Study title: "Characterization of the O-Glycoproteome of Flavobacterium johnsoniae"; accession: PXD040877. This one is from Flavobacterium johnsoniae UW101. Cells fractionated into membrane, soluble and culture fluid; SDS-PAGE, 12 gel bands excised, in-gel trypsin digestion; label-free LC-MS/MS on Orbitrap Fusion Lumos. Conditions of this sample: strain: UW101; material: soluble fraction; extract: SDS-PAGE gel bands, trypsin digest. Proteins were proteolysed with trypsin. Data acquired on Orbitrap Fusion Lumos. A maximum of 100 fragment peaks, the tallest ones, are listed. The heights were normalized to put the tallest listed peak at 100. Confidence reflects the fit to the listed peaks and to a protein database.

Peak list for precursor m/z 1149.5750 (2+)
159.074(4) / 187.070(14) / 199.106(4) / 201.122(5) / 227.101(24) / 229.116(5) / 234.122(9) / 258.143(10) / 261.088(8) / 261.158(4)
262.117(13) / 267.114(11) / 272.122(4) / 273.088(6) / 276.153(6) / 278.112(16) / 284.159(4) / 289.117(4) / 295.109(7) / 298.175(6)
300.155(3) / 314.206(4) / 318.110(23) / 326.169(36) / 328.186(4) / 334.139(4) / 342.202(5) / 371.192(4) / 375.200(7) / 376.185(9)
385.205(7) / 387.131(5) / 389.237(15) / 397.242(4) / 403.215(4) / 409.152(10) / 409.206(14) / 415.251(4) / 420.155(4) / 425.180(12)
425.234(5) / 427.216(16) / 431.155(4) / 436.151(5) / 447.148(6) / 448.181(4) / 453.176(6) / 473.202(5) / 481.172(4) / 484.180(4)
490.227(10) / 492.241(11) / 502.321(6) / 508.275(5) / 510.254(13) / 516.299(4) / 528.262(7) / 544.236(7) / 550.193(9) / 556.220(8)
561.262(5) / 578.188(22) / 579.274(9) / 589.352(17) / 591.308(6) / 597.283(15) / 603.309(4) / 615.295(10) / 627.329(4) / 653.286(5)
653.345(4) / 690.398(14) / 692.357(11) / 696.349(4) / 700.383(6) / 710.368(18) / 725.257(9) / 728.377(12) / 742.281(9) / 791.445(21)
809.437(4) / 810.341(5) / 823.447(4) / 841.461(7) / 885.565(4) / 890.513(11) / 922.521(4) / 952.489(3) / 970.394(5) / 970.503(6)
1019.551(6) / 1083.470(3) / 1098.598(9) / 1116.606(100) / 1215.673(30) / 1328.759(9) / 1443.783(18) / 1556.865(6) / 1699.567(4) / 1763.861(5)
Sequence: GEMYNFLDIVPEVTTSILEK (very strong)
Modifications: none | Chemical formula: C104H164N22O34S | Monoisotopic mass: 2297.1501 Da | Precursor error: -6.4 ppm | Intensity explained: 68% | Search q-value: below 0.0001 | Protein's organism: Flavobacterium johnsoniae | Stretches of unproven order: G1-E2, N5-F6, E19-K20
Peak identities: 1116.606 [y10]; 326.169 [internal VPE]; 1215.673 [y11]; 227.101 [internal PE]; 318.110 [b3]; 578.188 [b5-NH3]; 791.445 [y7]; 1443.783 [y13]; 589.352 [y5]; 427.216 [internal PEVT]; 278.112 [internal YN]; 389.237 [y3]; 690.398 [y6]; 187.070 [b2]; 262.117 [internal NF]; 425.180 [internal YNF]; 890.513 [y8]; 267.114 [internal MY-CO]; 615.295 [internal PEVTTS]; 258.143 [y2-H2O]; 409.152 [internal MYN]; 490.227 [internal NFLD]; 1098.598 [y10-H2O]; 1328.759 [y12]; 376.185 [internal FLD]; 725.257 [b6-NH3]; 742.281 [b6]; 234.122 [internal NF-CO]; 556.220 [internal MYNF]; 261.088 [internal EM]; 295.109 [internal MY]; 375.200 [internal NFL]; 528.262 [internal PEVTT]; 502.321 [y4]; 1556.865 [y14]; 1019.551 [y9]; 453.176 [a4]; 276.153 [y2]; 425.234 [internal DIVP]; 970.394 [b8]; 201.122 [internal VT]; 342.202 [internal LDI]; 229.116 [internal LD]; 403.215 [internal TTSI]; 328.186 [internal DIV]; 159.074 [a2]; 199.106 [internal PE-CO]; 314.206 [internal SIL]; 415.251 [internal TSIL]; 481.172 [b4]; 261.158 [internal FL]; 1083.470 [b9]